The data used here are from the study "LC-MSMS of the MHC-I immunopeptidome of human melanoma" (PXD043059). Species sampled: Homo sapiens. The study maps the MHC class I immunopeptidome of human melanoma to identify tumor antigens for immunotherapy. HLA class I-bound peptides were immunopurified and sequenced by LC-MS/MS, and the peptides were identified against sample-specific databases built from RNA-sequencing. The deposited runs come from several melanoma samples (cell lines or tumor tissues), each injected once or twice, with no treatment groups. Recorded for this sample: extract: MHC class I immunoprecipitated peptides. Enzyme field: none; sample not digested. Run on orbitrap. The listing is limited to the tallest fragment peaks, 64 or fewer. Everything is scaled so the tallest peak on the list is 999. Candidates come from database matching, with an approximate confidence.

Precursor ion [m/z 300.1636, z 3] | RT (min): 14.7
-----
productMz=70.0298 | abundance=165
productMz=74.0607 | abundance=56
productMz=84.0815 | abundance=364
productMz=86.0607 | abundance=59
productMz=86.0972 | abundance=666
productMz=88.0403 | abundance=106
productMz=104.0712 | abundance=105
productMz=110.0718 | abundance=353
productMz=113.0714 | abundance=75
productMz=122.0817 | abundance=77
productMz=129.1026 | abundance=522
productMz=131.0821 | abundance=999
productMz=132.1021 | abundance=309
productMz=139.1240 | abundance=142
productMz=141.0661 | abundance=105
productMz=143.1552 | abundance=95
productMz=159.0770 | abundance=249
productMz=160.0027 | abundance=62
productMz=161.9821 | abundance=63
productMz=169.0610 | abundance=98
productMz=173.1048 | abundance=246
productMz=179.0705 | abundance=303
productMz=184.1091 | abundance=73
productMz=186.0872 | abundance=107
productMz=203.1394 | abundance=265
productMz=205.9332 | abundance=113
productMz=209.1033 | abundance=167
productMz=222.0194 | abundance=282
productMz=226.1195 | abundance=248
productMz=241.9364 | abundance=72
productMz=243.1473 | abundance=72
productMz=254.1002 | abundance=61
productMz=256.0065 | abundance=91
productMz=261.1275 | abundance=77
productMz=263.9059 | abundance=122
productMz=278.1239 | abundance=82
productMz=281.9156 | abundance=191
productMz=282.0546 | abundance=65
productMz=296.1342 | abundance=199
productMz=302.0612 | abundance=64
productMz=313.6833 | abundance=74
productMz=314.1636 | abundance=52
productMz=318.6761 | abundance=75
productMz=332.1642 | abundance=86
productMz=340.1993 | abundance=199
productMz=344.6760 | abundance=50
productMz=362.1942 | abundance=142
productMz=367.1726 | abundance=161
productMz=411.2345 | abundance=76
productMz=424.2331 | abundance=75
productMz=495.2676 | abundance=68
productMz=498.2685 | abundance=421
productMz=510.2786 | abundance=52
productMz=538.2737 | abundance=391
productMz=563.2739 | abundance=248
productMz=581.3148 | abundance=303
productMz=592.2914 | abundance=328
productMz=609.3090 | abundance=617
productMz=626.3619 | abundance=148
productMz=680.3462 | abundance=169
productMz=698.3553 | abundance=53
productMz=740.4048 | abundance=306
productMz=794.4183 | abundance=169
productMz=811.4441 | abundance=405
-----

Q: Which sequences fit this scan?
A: SANKSAHAL
Conf.: 0.99
Close rivals: none found

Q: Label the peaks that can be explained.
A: a2 131.08, imm L/I 86.10, y5 498.27, y8 811.44, imm K-NH3 84.08, imm H 110.07, y1 132.10, y7 740.40, y2 203.14, b2 159.08, int. SAH 296.13, y3 340.20, y8-NH3 794.42, int. SAHA 367.17, y6 626.36, y7-NH3^2+ 362.19, b2-H2O 141.07, int. SAH-H2O 278.12, y4 411.23, int. KSAH 424.23, y6^2+ 313.68

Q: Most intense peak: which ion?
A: The ion observed at m/z 131.0821 is a2. It represents the first 2 residues (SA), charge 1+, minus CO.